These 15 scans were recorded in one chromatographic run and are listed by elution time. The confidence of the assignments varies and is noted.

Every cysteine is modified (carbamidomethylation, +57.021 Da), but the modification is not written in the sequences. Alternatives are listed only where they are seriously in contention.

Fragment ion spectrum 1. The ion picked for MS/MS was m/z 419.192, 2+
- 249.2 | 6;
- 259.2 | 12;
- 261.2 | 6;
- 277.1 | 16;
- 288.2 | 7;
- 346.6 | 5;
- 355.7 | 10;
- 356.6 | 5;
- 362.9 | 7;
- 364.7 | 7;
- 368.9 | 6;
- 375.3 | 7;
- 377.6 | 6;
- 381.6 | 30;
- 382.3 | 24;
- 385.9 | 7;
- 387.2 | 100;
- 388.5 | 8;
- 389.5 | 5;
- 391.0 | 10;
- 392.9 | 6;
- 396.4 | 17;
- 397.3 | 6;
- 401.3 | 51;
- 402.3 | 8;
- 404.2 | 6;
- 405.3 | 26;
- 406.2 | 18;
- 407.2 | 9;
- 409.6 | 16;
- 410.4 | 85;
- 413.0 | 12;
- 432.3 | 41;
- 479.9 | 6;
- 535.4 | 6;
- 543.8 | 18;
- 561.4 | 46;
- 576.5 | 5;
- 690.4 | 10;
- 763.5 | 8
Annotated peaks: 249.2 (a2), 259.2 (b2-H2O), 277.1 (b2), 288.2 (y2), 375.3 (y3), 406.2 (b3), 410.4 (precursor-H2O(2+)), 432.3 (y4), 561.4 (y5), 690.4 (y6)
Possible peptides: {"M[+15.9949]EEGSLR": "high, 90%"}
Formula: C32H56N10O14S | From protein: Aspartyl/glutamyl-tRNA(Asn/Gln) amidotransferase subunit B (gatB, A6QIC7) | Protein positions: 184-190 | Taxon: Staphylococcus aureus

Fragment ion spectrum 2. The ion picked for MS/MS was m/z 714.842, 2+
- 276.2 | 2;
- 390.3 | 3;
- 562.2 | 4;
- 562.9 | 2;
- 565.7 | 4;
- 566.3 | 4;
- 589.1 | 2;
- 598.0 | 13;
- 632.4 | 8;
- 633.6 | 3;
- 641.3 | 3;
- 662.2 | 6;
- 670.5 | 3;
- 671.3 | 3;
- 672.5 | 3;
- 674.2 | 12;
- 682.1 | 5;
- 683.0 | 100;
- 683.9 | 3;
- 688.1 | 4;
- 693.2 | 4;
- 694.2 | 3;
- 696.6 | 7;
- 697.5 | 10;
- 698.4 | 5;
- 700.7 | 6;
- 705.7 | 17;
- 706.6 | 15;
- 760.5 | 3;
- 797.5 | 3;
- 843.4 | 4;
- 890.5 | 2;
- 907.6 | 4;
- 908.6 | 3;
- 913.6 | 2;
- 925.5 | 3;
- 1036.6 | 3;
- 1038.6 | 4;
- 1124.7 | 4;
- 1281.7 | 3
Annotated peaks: 276.2 (y2), 598.0 (y10(2+)), 632.4 (y5), 633.6 (y5 M+1), 641.3 (a6), 705.7 (precursor-H2O(2+)), 760.5 (y6), 797.5 (b7), 890.5 (y7-NH3), 907.6 (y7), 908.6 (y7 M+1), 1036.6 (y8)
Possible peptides: {"SFASEM[+15.9949]KNELTR": "very high, 98%"}
Formula: C59H97N17O22S | From protein: Probable cell division protein WhiA (whiA, A6QF75) | Protein positions: 2-13 | Taxon: Staphylococcus aureus

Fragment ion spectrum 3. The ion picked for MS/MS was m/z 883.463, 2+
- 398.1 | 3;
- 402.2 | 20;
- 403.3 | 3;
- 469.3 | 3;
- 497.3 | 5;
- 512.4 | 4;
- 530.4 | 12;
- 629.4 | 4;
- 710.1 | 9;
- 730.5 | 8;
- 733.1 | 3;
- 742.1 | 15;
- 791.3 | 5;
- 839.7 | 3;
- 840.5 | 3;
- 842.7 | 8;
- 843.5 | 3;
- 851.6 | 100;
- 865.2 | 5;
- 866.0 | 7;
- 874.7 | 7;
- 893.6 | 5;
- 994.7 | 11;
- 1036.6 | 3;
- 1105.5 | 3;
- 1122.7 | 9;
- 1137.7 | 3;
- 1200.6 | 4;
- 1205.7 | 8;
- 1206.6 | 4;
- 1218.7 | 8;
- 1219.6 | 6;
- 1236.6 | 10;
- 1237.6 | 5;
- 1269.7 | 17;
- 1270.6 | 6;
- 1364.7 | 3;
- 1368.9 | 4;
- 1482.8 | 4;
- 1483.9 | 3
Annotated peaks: 398.1 (b4), 402.2 (y4), 403.3 (y4 M+1), 469.3 (a5), 497.3 (b5), 512.4 (y5-H2O), 530.4 (y5), 629.4 (y6), 730.5 (y7), 742.1 (y13(2+)), 874.7 (precursor-H2O(2+)), 893.6 (y8), 994.7 (y9), 1036.6 (b9), 1105.5 (y10-NH3), 1122.7 (y10), 1137.7 (b10), 1218.7 (b11-H2O), 1236.6 (b11), 1237.6 (b11 M+1), 1269.7 (y11), 1270.6 (y11 M+1), 1364.7 (b12), 1368.9 (y12), 1482.8 (y13), 1483.9 (y13 M+1)
Possible peptides: {"SPVNVM[+15.9949]QTYTVKPGTK": "very high, 99%"}
Formula: C77H128N20O25S

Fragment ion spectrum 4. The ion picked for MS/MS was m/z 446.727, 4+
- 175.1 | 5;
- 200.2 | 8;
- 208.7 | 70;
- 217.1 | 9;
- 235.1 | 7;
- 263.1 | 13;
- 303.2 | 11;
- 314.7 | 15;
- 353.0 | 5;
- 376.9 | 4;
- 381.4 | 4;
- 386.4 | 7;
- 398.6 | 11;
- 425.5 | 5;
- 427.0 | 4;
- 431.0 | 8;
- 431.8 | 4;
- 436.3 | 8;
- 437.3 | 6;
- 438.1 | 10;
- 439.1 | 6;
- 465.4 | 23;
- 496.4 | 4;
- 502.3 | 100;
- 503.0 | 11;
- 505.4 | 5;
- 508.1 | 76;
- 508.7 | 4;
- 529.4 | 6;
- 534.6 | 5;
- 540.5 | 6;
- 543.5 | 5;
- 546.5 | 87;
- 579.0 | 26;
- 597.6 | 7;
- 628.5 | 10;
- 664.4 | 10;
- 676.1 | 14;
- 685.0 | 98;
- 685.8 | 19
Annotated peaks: 175.1 (y1), 208.7 (y3(2+)), 235.1 (a2), 263.1 (b2), 303.2 (y2), 314.7 (y5(2+)), 398.6 (y10(3+)), 431.8 (y7(2+)), 436.3 (y11(3+)), 465.4 (y12(3+)), 508.1 (y13(3+)), 543.5 (b9(2+)), 546.5 (y14(3+)), 579.0 (b10(2+)), 628.5 (y5), 685.0 (b12(2+))
Possible peptides: {"FDQSLHGHYAPDIKR": "moderate, 70%", "FDQSLHGHYAPDLKR": "very low, 30%"}

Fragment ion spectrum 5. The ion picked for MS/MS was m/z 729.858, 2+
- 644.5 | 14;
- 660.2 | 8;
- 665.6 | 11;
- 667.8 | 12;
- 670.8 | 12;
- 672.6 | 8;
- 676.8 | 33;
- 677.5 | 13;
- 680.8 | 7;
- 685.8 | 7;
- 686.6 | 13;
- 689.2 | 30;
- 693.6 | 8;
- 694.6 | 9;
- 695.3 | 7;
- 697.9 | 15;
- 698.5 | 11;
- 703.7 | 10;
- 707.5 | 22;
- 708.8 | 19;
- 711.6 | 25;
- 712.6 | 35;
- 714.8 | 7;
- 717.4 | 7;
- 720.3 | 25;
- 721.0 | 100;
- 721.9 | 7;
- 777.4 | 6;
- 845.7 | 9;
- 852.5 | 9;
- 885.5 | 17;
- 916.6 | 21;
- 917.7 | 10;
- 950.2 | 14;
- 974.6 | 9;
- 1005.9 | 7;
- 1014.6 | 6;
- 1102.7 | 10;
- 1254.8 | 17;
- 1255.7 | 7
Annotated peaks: 665.6 (y11(2+)), 672.6 (y5), 721.0 (precursor-H2O(2+)), 916.6 (y7), 917.7 (y7 M+1), 1102.7 (y9)
Possible peptides: {"ENIGEPM[+15.9949]HQIFK": "low, 40%"}

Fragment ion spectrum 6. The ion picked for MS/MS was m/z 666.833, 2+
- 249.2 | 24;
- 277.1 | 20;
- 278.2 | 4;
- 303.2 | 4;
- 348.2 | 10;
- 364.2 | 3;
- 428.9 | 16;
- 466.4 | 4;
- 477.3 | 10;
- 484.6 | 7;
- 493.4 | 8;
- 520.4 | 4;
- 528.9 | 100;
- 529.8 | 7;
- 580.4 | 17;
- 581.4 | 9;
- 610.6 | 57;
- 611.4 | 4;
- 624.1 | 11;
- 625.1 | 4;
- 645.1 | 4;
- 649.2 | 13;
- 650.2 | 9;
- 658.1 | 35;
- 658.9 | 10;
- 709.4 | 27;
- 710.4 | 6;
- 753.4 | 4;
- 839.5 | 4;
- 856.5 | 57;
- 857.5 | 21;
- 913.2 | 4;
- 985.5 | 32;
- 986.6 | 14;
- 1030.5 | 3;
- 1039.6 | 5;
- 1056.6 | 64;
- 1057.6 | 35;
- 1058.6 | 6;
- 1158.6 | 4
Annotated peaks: 249.2 (a2), 277.1 (b2), 303.2 (y2), 348.2 (b3), 428.9 (y6(2+)), 466.4 (y3), 477.3 (b4), 493.4 (y7(2+)), 528.9 (y8(2+)), 580.4 (y4), 581.4 (y4 M+1), 610.6 (y9(2+)), 658.1 (precursor-H2O(2+)), 709.4 (y5), 710.4 (y5 M+1), 753.4 (b6), 856.5 (y6), 857.5 (y6 M+1), 985.5 (y7), 986.6 (y7 M+1), 1030.5 (b8), 1039.6 (y8-NH3), 1056.6 (y8), 1057.6 (y8 M+1), 1158.6 (b9)
Possible peptides: {"LYAEFENYKR": "very high, 99%"}
Formula: C62H89N15O18 | From protein: Protein GrpE (grpE, A6QHC4) | Protein positions: 80-89 | Taxon: Staphylococcus aureus

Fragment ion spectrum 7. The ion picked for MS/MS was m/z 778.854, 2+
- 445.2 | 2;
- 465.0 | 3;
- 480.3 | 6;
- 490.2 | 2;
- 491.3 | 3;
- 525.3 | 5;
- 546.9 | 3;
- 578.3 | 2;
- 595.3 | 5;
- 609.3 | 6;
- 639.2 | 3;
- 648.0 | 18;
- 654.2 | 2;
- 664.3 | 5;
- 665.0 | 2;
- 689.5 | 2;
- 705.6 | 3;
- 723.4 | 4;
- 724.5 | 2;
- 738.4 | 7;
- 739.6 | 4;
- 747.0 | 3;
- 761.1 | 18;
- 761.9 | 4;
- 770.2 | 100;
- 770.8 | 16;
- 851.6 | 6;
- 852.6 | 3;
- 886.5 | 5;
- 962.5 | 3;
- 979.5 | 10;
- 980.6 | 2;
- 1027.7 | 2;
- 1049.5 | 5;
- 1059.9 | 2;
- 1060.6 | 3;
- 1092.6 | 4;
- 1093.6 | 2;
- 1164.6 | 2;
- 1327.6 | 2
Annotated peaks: 490.2 (b4-H2O), 491.3 (b4-NH3), 525.3 (y8(2+)), 578.3 (y5-NH3), 595.3 (y5), 654.2 (b5-NH3), 664.3 (y10(2+)), 723.4 (y6), 724.5 (y6 M+1), 770.2 (precursor-H2O(2+)), 886.5 (y7), 962.5 (b7), 1060.6 (b8-NH3), 1164.6 (y9), 1327.6 (y10)
Possible peptides: {"QTYDYYKDTFGR": "very high, 99%"}
Formula: C71H97N17O23 | From protein: Neutral metalloproteinase (aur, A0A0H3KFC0) | Protein positions: 284-295 | Taxon: Staphylococcus aureus

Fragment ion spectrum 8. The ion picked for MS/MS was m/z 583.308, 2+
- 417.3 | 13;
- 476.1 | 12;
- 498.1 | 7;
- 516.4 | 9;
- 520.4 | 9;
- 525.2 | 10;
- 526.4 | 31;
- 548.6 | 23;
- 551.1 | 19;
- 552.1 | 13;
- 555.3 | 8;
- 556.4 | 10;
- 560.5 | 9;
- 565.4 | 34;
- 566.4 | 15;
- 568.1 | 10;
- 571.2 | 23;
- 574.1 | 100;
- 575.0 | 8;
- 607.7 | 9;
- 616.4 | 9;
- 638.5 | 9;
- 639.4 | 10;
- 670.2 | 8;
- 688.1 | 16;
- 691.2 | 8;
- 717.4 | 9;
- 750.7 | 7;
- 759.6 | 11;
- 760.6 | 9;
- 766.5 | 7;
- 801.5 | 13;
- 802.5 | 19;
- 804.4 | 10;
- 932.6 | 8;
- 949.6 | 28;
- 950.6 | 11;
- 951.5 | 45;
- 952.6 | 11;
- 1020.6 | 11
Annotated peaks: -
Possible peptides: no reliable match

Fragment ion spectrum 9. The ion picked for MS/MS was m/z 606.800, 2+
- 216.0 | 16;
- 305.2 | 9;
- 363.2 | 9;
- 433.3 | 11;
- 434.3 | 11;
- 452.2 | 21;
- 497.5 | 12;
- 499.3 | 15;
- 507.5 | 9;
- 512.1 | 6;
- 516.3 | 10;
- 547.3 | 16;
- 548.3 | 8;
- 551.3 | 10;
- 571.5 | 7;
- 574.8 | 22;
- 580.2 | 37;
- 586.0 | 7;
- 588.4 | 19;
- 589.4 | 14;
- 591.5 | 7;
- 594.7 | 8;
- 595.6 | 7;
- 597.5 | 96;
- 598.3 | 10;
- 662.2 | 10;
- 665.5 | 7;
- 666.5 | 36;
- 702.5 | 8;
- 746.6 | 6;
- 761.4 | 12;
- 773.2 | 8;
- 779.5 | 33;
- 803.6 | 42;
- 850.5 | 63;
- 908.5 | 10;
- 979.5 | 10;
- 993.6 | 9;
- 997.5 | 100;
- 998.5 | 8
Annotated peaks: 216.0 (b2), 305.2 (y3), 363.2 (b3), 434.3 (b4 or y4-H2O), 452.2 (y4), 499.3 (y9(2+)), 547.3 (b5), 551.3 (y5), 597.5 (precursor-H2O(2+)), 662.2 (b6), 666.5 (y6), 761.4 (b7 or y7-H2O), 779.5 (y7), 850.5 (y8), 908.5 (b8), 979.5 (b9), 997.5 (y9), 998.5 (y9 M+1)
Possible peptides: {"SQM[+15.9949]ALDVFASK": "very high, 99%"}
Formula: C52H85N13O18S | From protein: Acetate kinase (ackA, A6QHP5) | Protein positions: 297-307 | Taxon: Staphylococcus aureus

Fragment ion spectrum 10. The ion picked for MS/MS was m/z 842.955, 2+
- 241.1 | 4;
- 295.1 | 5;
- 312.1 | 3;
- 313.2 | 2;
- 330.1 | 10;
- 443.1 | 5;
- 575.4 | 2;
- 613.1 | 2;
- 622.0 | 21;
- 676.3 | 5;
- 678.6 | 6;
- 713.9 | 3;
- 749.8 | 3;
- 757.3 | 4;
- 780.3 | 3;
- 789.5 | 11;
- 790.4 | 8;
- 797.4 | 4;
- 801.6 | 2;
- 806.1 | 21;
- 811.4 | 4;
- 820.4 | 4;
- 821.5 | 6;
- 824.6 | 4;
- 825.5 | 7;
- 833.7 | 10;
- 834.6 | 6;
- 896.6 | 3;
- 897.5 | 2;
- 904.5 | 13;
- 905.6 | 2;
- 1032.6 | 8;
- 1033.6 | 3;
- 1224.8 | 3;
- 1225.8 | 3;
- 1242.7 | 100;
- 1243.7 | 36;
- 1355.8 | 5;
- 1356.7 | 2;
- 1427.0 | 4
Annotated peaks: -
Possible peptides: no reliable match

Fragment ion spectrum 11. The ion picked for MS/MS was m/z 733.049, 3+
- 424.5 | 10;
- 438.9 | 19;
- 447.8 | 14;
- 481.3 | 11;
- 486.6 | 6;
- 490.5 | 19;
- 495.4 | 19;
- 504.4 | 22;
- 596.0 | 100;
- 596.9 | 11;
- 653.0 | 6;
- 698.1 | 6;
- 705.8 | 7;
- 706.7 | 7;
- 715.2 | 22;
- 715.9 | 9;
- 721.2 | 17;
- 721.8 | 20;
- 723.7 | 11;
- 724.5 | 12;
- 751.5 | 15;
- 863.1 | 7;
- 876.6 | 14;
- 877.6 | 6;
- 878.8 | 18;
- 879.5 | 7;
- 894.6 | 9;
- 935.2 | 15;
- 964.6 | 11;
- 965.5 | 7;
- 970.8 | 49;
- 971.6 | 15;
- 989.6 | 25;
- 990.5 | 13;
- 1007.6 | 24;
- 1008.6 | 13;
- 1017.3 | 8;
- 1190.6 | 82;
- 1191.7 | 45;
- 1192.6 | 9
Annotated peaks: 447.8 (b8(2+)), 481.3 (y12(3+)), 495.4 (b9-H2O(2+)), 504.4 (b9(2+)), 596.0 (y10(2+)), 715.2 (b13-H2O(2+)), 721.2 (y12(2+)), 751.5 (y6), 863.1 (b15(2+)), 876.6 (b8-H2O), 878.8 (y15(2+)), 894.6 (b8), 935.2 (y16(2+)), 964.6 (y8), 965.5 (y8 M+1), 970.8 (y17(2+)), 989.6 (b9-H2O), 990.5 (b9-H2O M+1), 1007.6 (b9), 1008.6 (b9 M+1), 1017.3 (b18-H2O(2+)), 1190.6 (y10), 1191.7 (y10 M+1)
Possible peptides: {"EKALSNNHIPENVYDNLVK": "very high, 99%"}
Formula: C96H153N27O32 | From protein: Oligopeptidase F (NWMN_0870, A0A0H3KBV6) | Protein positions: 259-277 | Taxon: Staphylococcus aureus

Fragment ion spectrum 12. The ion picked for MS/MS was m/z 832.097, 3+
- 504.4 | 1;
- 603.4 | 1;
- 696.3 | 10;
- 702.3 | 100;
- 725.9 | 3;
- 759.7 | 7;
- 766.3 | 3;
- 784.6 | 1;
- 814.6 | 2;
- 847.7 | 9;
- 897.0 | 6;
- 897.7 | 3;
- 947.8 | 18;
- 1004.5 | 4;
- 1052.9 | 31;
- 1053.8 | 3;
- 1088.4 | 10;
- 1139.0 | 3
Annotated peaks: -
Possible peptides: no confident match

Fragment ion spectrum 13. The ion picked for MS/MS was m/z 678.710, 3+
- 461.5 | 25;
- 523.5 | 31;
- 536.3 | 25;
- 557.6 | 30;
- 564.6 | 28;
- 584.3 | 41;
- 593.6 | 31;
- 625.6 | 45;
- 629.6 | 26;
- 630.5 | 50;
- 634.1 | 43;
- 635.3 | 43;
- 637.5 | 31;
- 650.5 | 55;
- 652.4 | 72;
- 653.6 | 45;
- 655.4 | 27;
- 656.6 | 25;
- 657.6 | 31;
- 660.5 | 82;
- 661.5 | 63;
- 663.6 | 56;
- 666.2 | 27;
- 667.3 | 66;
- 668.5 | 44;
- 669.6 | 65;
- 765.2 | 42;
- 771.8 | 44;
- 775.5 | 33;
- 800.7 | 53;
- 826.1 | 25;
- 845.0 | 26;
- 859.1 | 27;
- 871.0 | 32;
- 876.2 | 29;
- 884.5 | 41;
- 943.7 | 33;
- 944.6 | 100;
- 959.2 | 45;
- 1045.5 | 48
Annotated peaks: 523.5 (b10(2+)), 536.3 (y10-H2O(2+) or y10-NH3(2+)), 630.5 (b12(2+)), 775.5 (y7), 845.0 (b16(2+)), 944.6 (b18(2+))
Possible peptides: {"VGFITITDVVLTNDLSQAK": "low, 60%"}

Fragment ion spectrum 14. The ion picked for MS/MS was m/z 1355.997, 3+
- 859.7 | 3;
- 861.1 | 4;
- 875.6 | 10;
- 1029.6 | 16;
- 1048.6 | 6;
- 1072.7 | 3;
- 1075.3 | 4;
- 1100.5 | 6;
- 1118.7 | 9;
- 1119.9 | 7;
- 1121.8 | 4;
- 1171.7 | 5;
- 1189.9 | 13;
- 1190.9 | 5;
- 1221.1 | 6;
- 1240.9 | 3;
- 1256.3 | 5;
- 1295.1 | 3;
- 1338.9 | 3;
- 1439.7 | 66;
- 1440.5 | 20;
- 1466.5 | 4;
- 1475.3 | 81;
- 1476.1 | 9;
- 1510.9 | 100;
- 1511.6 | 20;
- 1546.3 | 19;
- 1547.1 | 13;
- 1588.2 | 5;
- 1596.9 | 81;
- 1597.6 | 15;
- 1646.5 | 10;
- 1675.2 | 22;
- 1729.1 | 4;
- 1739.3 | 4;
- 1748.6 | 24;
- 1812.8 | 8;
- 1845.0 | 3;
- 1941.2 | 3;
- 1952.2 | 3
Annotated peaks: -
Possible peptides: unassigned

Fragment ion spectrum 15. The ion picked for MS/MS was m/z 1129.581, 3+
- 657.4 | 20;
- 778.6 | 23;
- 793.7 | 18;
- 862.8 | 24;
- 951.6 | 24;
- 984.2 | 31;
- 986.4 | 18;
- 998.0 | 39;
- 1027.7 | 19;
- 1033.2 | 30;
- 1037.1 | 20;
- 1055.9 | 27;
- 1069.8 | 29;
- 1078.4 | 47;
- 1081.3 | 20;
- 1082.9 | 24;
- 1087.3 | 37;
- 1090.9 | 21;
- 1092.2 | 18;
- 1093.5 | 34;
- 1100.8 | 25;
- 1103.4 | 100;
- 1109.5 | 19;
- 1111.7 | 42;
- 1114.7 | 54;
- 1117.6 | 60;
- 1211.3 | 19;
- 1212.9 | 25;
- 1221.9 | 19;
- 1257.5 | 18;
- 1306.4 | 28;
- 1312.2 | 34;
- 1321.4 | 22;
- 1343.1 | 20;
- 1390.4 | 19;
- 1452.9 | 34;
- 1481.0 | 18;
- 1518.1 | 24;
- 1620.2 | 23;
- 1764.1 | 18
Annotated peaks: -
Possible peptides: no peptide assigned

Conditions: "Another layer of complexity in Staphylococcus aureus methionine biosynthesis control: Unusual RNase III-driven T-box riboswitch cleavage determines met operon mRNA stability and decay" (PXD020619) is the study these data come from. Sample source (organism): Staphylococcus aureus subsp. aureus str. Newman. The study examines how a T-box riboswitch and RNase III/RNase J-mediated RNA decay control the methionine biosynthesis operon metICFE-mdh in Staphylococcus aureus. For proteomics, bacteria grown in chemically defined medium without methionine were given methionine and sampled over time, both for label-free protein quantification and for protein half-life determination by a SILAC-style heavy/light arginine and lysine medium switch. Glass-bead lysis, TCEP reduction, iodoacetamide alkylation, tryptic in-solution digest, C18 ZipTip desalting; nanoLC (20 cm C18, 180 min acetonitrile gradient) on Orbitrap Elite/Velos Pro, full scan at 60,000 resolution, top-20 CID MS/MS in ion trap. Experimental condition: strain: Newman; material: cells; medium: chemically defined medium without methionine; treatment: methionine addition after methionine deprivation; dose: 10 mM methionine; time: 60 min after methionine addition; method: Orbitrap Elite, label-free. Proteolysis was carried out with trypsin. The experiment used CID for fragmentation. Fragments were measured at unit resolution, so match them within 0.5 m/z.